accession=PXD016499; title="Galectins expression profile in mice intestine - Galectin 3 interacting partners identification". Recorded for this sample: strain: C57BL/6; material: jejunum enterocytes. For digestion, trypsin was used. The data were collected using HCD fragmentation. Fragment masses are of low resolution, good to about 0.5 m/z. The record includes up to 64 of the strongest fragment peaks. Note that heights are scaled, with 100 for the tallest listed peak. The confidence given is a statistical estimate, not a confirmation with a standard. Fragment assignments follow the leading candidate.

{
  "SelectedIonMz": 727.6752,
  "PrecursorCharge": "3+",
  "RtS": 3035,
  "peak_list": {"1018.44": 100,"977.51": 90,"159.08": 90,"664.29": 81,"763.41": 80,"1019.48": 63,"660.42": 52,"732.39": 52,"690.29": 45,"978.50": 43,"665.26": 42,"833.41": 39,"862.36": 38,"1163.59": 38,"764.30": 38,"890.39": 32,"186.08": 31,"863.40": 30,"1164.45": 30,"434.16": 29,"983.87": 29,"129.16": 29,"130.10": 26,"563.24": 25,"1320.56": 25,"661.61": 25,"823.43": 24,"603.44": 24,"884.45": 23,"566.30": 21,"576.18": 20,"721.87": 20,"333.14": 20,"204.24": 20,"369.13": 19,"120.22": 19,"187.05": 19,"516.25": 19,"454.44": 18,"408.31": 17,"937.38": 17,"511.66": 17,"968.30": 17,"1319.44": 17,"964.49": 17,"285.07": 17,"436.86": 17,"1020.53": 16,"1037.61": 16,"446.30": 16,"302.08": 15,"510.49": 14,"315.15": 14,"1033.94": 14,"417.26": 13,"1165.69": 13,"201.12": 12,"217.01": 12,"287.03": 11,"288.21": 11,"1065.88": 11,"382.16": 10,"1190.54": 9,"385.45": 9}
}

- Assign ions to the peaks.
  y2 +GK at 204.24 | y3 +E at 333.14 | y4 +T at 434.16 | y5 +E at 563.24 | y6 +T at 664.29 | y7 +V at 763.41 | y7++ at 382.16 | y8 +V at 862.36 | y9 +D at 977.51 | y10 +W at 1163.59 | y17++ at 964.49 | b3 +RPD at 369.13 | b4 +F at 516.25 | b5++ +S at 302.08 | b6 +E at 732.39 | b8 +TG at 890.39 | b9 +Q at 1018.44 | b11 +WD at 1319.44 | b11++ at 660.42 | y2-H2O at 186.08 | y3-H2O at 315.15 | a1 at 129.16 | b7++ or y4-NH3 at 417.26 | b7 or y15++ at 833.41 | prec-H2O+++ at 721.87 | immonium F at 120.22 | immonium W at 159.08 | y6 M+1 at 665.26 | y7 M+1 at 764.30 | y9 M+1 at 978.50 | b9 M+1 at 1019.48 | y10 M+1 at 1164.45

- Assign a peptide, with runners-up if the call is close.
  RPDFSETGQWDVVTETEGK
Assignment confidence: 0.99

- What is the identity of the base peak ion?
  The peak at m/z 1018.44 comes from b9, that is, the first 9 residues (RPDFSETGQ), charge 1+.